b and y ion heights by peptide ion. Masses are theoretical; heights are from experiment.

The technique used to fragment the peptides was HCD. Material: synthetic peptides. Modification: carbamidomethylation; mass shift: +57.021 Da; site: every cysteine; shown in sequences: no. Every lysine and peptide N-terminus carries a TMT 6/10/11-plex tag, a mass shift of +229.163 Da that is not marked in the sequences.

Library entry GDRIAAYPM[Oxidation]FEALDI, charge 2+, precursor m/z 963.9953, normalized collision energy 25
{1114.513, 3} y9,
{976.541, 29} b7,
{951.449, 18} y8,
{898.448, 100} b14^2,
{840.935, 57} b13^2,
{813.478, 9} b6,
{784.392, 54} b12^2,
{748.874, 36} b11^2,
{742.441, 7} b5,
{684.353, 8} b10^2,
{610.818, 7} b9^2,
{431.250, 3} y4,
{402.219, 21} b2,
{360.213, 2} y3,
{247.129, 5} y2

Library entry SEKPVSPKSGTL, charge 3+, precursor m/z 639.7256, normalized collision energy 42
{1114.667, 58} y9,
{1086.656, 14} b6,
{1017.614, 7} y8,
{999.624, 18} b5,
{918.546, 59} y7,
{900.555, 13} b4,
{831.514, 97} y6,
{814.503, 13} b9^2,
{803.503, 32} b3,
{800.987, 18} y11^2,
{736.466, 31} y10^2,
{734.461, 11} y5,
{592.358, 5} b7^2,
{543.832, 78} b6^2,
{500.316, 63} b5^2,
{450.781, 24} b4^2,
{446.245, 86} b2,
{416.260, 5} y6^2,
{402.255, 100} b3^2,
{317.202, 41} b1,
{233.150, 8} y2,
{132.102, 4} y1

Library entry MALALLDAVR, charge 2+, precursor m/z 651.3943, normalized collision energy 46
{957.564, 15} b7,
{941.578, 8} y9,
{870.541, 5} y8,
{842.537, 3} b6,
{757.457, 8} y7,
{729.453, 40} b5,
{686.420, 4} y6,
{616.369, 99} b4,
{573.336, 5} y5,
{545.332, 64} b3,
{460.251, 10} y4,
{432.248, 61} b2,
{361.211, 50} b1,
{345.224, 100} y3,
{274.187, 9} y2,
{175.119, 95} y1